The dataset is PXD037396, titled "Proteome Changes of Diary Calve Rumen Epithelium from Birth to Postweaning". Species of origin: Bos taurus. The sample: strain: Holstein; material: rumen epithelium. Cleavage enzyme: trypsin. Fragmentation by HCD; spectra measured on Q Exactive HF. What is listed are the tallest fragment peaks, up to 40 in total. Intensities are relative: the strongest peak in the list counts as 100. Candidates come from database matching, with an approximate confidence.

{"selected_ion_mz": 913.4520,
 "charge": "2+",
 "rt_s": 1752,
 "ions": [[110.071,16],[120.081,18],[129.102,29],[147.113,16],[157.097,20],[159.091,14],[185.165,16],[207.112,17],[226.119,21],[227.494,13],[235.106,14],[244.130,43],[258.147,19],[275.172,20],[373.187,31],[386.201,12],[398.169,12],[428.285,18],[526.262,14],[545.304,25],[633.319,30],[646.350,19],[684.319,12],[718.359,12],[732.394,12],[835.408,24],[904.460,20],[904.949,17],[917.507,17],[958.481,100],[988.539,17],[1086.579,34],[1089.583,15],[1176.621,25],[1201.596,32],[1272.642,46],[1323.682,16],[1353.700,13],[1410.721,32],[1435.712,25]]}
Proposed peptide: GVSFYADKPEVTQEQK - secure
Modified residues: none
Error: +0.0 ppm
Matched intensity: 68%
Backbone bonds with an ion: 11 of 15
Termini: one end was not made by the enzyme
Peak labels: 958.481: y8, 1272.642: y11, 244.130: b3, 1086.579: y9, 1201.596: y10, 373.187: b4-H2O, 633.319: y5, 129.102: a2, 1435.712: y12, 835.408: y14++, 226.119: b3-H2O, 157.097: b2, 275.172: y2, 258.147: y2-NH3, 120.081: imm F, 904.949: p-NH3++, 207.112: internal-SF-CO, 147.113: y1, 235.106: internal-SF, 732.394: y6, 718.359: y12++, 684.319: internal-PEVTQE, 398.169: internal-SFY, 386.201: y3-H2O